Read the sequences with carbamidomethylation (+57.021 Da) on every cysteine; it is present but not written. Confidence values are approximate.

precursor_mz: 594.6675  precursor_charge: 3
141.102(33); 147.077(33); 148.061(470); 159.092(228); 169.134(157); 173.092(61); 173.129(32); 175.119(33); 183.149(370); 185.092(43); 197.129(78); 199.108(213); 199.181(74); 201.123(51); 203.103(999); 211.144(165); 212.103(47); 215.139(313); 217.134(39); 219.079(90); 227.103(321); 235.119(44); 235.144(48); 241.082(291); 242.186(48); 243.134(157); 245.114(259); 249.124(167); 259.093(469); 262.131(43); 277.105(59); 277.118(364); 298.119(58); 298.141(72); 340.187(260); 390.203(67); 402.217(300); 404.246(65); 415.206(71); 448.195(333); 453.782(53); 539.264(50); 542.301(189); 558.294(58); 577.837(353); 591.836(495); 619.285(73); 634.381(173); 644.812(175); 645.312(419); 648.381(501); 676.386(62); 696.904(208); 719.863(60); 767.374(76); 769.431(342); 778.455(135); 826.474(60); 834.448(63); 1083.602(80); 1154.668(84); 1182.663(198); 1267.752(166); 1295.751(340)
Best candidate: FELKPRSPQVIPIEE
How sure: confident
Mods: none; Explained intensity: 36%; Source protein: Netrin-G2 (Ntng2, Q8R4F1); Position in protein: 395-409; Precursor neutral mass: 1780.981 Da
Fragment assignments: y1 at 148.061 | a2 at 249.124 | y2-H2O at 259.093 | y2 at 277.105 | b2 at 277.118 | internal-PIE at 340.187 | b3 at 390.203 | b9^2 at 542.301 | b10^2 at 591.836 | b11^2 at 648.381 | b12^2 at 696.904 | b9 at 1083.602 | a10 at 1154.668 | b10 at 1182.663 | a11 at 1267.752 | b11 at 1295.751

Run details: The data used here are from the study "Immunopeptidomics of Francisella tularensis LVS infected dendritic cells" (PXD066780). The samples were not digested with a protease. Data were collected on Q Exactive.